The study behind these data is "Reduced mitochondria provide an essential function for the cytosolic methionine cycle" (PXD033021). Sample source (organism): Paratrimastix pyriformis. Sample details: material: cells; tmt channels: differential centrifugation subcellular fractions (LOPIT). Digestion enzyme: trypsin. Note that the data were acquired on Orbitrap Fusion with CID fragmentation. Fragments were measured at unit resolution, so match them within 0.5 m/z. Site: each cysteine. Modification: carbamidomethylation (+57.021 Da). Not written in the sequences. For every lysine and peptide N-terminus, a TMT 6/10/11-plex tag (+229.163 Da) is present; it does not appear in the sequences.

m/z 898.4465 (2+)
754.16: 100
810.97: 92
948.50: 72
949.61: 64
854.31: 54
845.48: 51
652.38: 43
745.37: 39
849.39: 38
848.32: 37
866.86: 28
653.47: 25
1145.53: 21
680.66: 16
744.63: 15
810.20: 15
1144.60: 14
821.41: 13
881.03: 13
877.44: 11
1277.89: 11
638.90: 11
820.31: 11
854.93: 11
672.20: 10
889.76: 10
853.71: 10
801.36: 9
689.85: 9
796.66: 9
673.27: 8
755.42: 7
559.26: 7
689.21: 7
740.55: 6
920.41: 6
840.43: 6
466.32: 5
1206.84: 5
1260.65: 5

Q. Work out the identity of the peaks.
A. b(8) = 948.50, b(4) = 652.38, y(8) = 848.32, y(12) = 1144.60, b(7) = 877.44, b(11)++ = 638.90, b(6) = 820.31, precursor-H2O++ = 889.76, a(8) = 920.41, b(2) = 466.32

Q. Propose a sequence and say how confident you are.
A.
- HVADPAGAPCATELSA (prob. 99%)

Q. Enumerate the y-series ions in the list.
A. y8 and y12.